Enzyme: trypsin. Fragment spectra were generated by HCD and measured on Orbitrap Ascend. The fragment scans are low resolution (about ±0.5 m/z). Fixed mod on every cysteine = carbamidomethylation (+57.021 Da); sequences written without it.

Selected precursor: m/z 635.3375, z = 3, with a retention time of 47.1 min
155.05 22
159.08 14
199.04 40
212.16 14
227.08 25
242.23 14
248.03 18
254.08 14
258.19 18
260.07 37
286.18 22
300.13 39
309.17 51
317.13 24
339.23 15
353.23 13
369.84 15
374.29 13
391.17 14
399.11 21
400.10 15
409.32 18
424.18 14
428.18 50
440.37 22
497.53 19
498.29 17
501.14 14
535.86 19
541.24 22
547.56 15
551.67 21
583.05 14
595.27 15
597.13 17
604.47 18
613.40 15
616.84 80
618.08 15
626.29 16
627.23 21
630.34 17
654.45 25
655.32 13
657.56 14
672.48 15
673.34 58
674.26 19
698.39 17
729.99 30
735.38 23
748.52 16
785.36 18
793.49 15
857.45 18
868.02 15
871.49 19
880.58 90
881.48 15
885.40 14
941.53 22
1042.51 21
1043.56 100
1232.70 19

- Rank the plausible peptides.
  EGMQLISEK[Label:13C(6)15N(2)]PETEAVVK[Label:13C(6)15N(2)] (99%)

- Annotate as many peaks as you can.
  - y1, 155.05
- a2, 159.08
- y2, 254.08
- b3-H2O, 300.13
- y3, 353.23
- y4, 424.18
- b4-H2O, 428.18
- b5-H2O, 541.24
- y11++, 616.84
- b11++, 626.29
- y6, 654.45
- y6 M+1, 655.32
- b6, 672.48
- y12++, 673.34
- y13++, 729.99
- y8, 880.58
- y8 M+1, 881.48
- y11, 1232.70

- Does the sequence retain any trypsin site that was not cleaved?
  The peptide contains none.

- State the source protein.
  Spectrin beta chain, non-erythrocytic 1 (SPTBN1, Q01082), residues 1336 to 1352.

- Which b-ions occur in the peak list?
  b6 and b11.